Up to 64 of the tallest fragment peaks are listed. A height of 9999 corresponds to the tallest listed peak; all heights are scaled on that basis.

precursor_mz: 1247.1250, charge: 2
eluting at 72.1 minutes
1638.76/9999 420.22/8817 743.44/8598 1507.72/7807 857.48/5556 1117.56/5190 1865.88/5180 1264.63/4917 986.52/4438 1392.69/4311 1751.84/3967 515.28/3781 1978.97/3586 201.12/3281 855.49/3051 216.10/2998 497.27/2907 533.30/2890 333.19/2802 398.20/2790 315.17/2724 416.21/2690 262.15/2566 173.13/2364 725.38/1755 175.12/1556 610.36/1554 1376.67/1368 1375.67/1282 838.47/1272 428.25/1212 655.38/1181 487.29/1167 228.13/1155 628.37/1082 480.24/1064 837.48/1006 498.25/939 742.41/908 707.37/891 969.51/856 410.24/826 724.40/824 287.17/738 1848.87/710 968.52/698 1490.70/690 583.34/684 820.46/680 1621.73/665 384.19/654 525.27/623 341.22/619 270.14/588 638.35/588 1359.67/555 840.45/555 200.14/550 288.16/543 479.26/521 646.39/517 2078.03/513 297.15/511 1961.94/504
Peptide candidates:
1. SISQVLNLMDQFMENPLLSASR (0.99)
Formula: C107H177N29O35S2
Theoretical neutral mass: 2492.2403 Da
Precursor mass error: -2.0 ppm
Bonds covered: 20 of 21
Protein: (rape) hypothetical protein (DARMORV10_C01P20640.1, A0A816RB81)
Position in protein: 79-100
Protein's organism: Brassica napus
Order not fixed by the main ion series: S1-I2
Marked peaks:
| m/z | ion |
|---|---|
| 1638.76 | y14 |
| 420.22 | y4 |
| 743.44 | y7 |
| 1507.72 | b13 |
| 857.48 | y8 |
| 1117.56 | y10 |
| 1865.88 | y16 |
| 1264.63 | y11 |
| 986.52 | b9 |
| 1392.69 | y12 |
| 1751.84 | y15 |
| 515.28 | b5 |
| 1978.97 | y17 |
| 201.12 | b2 |
| 855.49 | b8 |
| 216.10 | SQ internal |
| 497.27 | b5-H2O |
| 533.30 | y5 |
| 333.19 | y3 |
| 398.20 | b4-H2O |
| 315.17 | SQV internal |
| 416.21 | b4 |
| 262.15 | y2 |
| 173.13 | a2 |
| 725.38 | b7-NH3 |
| 175.12 | y1 |
| 610.36 | b6-H2O |
| 1376.67 | b12 |
| 1375.67 | y12-NH3 |
| 428.25 | ISQV internal |
| 487.29 | a5 |
| 228.13 | QV internal |
| 628.37 | b6 |
| 837.48 | b8-H2O |
| 498.25 | b5-NH3 |
| 742.41 | b7 |
| 969.51 | b9-NH3 |
| 724.40 | b7-H2O |
| 1848.87 | y16-NH3 |
| 968.52 | b9-H2O |
| 1490.70 | b13-NH3 |
| 1621.73 | y14-NH3 |
| 341.22 | QVL internal |
| 270.14 | b3-H2O |
| 1359.67 | b12-NH3 |
| 840.45 | y8-NH3 |
| 200.14 | QV-CO internal |
| 288.16 | b3 |
| 646.39 | y6 |
| 2078.03 | y18 |
| 297.15 | SQV-H2O internal |
| 1961.94 | y17-NH3 |

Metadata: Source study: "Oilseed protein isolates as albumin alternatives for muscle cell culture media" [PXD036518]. Sample conditions: organism: Brassica napus; material: rapeseed protein isolate; extract: alkaline extraction, acid precipitation, soluble at pH 7.2, ultrafiltration 3 kDa. Proteolytic enzyme: trypsin. Fragment spectra were generated by HCD and measured on Orbitrap Exploris 480.